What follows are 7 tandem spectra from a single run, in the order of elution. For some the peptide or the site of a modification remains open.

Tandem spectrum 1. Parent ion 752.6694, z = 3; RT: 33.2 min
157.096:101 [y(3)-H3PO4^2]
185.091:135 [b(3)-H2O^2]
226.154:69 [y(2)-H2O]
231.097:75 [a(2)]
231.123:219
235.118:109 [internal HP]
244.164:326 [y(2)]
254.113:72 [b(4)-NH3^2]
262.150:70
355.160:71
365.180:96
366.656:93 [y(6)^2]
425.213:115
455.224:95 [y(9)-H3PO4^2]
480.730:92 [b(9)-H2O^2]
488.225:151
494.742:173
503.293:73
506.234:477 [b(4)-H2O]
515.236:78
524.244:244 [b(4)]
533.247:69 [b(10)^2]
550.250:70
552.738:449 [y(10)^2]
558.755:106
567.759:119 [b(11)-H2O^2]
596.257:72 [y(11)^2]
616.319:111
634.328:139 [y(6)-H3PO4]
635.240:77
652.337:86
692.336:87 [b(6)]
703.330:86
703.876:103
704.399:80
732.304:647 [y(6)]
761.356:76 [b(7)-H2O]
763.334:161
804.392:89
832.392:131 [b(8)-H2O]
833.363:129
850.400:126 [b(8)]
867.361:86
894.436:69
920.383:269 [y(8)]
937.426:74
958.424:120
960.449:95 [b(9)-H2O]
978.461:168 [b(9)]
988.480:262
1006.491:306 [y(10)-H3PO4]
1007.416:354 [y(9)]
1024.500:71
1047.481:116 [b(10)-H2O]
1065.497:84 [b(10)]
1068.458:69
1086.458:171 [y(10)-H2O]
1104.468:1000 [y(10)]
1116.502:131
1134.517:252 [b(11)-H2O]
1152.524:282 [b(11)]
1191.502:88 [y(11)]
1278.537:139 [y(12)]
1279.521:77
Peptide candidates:
* EEKHPASAQSSPSSTPHSS[Phospho]PK, 90%
* EEKHPASAQSSPSSTPHS[Phospho]SPK, 10%
The doubt is over which residue is modified.
Monoisotopic mass: 2254.9856 Da | Neutral mass: 2254.986 Da

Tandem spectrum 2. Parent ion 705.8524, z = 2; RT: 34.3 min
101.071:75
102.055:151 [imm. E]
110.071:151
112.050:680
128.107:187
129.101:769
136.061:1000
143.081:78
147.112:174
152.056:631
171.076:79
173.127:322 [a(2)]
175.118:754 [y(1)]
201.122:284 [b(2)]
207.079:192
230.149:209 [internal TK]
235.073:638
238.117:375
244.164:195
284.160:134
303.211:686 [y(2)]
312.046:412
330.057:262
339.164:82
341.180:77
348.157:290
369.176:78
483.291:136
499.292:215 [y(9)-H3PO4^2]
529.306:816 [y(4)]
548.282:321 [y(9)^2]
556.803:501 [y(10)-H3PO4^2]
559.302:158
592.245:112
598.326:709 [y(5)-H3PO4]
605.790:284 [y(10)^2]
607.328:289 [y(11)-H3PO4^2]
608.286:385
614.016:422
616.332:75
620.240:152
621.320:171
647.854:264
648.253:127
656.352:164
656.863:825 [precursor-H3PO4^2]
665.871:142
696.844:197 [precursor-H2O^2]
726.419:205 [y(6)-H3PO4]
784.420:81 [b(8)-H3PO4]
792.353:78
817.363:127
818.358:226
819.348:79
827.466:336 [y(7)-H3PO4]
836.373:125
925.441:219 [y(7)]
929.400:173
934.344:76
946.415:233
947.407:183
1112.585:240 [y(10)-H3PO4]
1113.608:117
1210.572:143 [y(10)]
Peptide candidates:
* VTDGITKS[Phospho]PEKR, 99%
Monoisotopic mass: 1409.6916 Da | Source protein: Microtubule-associated protein 2 (Map2, P15146) | Neutral mass: 1409.690 Da

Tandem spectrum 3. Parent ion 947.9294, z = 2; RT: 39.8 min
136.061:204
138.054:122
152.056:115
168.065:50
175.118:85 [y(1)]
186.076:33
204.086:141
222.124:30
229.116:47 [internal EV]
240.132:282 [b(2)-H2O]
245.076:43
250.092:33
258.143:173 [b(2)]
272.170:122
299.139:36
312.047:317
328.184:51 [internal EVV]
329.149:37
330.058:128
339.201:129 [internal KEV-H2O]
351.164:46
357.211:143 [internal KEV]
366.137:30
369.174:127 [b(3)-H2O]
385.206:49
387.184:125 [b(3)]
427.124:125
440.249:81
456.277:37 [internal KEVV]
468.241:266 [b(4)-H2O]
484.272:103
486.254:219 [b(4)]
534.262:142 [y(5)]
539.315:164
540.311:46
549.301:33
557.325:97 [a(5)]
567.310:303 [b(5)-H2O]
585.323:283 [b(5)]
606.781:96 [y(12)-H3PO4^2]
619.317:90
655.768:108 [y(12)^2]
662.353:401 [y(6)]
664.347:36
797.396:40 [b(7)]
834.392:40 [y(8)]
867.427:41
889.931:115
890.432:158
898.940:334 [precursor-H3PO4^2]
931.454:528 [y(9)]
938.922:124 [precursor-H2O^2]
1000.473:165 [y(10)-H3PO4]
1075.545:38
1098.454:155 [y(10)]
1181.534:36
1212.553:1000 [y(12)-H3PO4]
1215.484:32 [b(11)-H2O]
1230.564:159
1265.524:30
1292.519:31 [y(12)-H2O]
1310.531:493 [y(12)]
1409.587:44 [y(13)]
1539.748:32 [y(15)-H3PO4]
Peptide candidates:
* EKEVVPDS[Phospho]PGDKGSTNR, 99%
Monoisotopic mass: 1893.8470 Da | Neutral mass: 1893.844 Da

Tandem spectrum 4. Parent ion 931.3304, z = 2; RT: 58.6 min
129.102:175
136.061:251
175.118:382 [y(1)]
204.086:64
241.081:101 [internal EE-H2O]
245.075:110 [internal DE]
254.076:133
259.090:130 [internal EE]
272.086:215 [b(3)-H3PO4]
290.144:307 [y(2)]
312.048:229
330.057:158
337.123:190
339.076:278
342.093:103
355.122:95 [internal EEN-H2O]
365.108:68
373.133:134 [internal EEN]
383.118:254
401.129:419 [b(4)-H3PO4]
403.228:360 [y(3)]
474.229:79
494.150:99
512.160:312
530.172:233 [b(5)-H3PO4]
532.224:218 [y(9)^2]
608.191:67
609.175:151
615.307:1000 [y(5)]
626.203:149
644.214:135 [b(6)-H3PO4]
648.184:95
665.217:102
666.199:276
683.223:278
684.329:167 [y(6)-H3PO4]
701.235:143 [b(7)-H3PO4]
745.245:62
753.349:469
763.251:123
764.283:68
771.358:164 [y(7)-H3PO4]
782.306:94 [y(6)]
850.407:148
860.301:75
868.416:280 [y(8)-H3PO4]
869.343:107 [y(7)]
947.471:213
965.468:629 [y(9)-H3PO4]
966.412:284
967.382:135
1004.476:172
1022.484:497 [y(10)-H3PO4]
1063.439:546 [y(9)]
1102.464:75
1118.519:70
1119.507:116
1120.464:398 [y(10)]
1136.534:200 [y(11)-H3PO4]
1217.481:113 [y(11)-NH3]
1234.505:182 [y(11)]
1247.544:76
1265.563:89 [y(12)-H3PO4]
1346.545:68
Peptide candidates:
* SS[Phospho]DEENGPPSS[Phospho]PDLDR, 65%
* S[Phospho]SDEENGPPSS[Phospho]PDLDR, 30%
The doubt is over which residue is modified.
Neutral mass: 1860.646 Da

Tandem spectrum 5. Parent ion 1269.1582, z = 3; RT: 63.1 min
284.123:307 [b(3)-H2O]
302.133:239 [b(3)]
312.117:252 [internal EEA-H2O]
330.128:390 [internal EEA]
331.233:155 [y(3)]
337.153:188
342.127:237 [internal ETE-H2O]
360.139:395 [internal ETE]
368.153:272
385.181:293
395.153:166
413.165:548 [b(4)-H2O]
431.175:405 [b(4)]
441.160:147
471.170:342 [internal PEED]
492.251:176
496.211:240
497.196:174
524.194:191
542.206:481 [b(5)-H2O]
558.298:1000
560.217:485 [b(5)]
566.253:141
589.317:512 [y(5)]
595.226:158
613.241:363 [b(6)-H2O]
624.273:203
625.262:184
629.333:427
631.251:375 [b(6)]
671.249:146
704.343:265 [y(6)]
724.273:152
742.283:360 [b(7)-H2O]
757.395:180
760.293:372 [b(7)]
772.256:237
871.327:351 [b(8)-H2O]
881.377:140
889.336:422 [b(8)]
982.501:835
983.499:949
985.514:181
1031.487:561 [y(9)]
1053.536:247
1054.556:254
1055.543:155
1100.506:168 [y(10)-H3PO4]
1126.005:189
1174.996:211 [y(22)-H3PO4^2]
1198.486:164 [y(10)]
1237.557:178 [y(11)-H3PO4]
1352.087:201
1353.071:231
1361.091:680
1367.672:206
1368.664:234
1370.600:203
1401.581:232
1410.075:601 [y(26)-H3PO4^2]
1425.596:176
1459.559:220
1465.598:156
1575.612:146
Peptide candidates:
* AETEEAEEPEEDGEDNVS[Phospho]GSASKHS[Phospho]PTEDEEIAK, 35%
* AETEEAEEPEEDGEDNVSGSAS[Phospho]KHS[Phospho]PTEDEEIAK, 30%
* AETEEAEEPEEDGEDNVSGS[Phospho]ASKHS[Phospho]PTEDEEIAK, 25%
The doubt is over which residue is modified.
Source protein: Microtubule-associated protein 1B (Map1b, P15205) | Neutral mass: 3804.453 Da

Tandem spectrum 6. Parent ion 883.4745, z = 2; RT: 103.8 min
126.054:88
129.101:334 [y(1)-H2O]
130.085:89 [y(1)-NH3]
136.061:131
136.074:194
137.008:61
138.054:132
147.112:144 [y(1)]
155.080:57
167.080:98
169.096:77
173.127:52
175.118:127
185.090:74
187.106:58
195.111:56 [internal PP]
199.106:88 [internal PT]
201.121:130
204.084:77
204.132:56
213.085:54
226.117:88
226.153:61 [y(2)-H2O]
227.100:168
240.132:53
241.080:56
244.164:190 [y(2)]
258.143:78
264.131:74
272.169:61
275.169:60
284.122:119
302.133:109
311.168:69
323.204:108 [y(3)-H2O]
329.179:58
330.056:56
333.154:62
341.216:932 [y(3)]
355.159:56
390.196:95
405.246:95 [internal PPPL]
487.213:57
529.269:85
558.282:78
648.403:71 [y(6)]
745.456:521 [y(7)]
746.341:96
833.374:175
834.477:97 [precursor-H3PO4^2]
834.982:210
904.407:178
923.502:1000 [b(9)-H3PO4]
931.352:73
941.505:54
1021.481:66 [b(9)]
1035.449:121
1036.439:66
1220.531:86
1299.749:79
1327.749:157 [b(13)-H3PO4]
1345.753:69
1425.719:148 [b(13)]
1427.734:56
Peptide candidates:
* LARPFPTGT[Phospho]PPPLPPK, 70%
* LARPFPT[Phospho]GTPPPLPPK, 15%
The doubt is over which residue is modified.
Neutral mass: 1764.934 Da

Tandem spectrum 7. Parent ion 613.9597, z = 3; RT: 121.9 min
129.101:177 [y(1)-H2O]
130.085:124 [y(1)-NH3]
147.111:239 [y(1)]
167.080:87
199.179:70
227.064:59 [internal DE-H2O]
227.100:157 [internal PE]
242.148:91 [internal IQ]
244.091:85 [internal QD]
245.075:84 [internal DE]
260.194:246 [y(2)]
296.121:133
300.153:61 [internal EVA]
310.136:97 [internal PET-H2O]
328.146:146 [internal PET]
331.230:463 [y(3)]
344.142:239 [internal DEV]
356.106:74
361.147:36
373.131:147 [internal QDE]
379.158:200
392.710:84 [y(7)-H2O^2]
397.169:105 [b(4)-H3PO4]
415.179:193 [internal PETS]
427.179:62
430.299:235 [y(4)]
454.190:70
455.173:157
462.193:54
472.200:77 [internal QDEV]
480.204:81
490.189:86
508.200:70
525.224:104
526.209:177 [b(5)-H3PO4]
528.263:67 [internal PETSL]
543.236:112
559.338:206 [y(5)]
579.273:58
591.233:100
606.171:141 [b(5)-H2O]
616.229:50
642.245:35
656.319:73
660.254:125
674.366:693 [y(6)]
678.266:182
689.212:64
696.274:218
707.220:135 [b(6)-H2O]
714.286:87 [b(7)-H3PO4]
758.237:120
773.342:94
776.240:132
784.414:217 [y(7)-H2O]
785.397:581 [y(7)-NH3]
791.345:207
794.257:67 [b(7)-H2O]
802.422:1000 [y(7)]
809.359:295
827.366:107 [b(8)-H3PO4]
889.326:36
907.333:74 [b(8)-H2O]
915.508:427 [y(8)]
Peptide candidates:
* ETS[Phospho]PETSLIQDEVALK, 85%
* ET[Phospho]SPETSLIQDEVALK, 10%
The doubt is over which residue is modified.
Monoisotopic mass: 1838.8551 Da | Source protein: Microtubule-associated protein 2 (Map2, P15146) | Neutral mass: 1838.857 Da

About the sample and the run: Species in the dataset: Macaca mulatta and Rattus norvegicus. For digestion, trypsin was used. Note that the instrument was Q Exactive.